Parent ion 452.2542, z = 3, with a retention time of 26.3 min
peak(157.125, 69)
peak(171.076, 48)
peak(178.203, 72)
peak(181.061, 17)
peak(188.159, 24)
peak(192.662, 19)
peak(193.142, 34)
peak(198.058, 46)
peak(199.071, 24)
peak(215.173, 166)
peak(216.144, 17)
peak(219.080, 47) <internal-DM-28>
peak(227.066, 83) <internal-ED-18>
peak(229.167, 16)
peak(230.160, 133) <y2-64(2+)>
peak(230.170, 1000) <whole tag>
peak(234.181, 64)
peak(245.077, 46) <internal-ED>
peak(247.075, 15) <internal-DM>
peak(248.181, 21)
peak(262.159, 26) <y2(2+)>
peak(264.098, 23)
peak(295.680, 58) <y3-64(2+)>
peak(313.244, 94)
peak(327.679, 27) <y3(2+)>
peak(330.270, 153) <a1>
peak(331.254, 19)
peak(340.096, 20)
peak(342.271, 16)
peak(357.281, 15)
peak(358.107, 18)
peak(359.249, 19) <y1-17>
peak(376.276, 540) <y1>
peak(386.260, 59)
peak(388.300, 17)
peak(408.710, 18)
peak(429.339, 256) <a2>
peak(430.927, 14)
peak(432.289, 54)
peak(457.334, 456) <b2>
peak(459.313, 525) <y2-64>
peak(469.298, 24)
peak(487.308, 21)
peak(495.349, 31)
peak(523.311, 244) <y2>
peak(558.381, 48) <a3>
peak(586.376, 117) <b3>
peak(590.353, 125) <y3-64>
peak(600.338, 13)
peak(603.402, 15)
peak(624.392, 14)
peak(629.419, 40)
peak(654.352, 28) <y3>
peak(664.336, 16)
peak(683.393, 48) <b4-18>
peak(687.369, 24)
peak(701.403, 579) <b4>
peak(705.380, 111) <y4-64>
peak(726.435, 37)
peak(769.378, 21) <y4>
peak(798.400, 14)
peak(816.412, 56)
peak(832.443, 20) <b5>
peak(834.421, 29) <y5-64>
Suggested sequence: K(+229.16)VEDMM(+15.99)K(+229.16) (0.65); alternatively other (0.35)
Neutral mass: 1353.741 Da

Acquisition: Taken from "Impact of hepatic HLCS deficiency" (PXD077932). The sample under study is from Mus musculus. Sample conditions: run type: fraction series; material: liver; genotype: Hlcs floxed; time: 24 h fasted; tmt mix: eGFP-injected control and iCre-injected Hlcs liver knockout; fraction: 15. Digestion protease: trypsin. The instrument in this experiment was Orbitrap Fusion Lumos; ions were fragmented by HCD.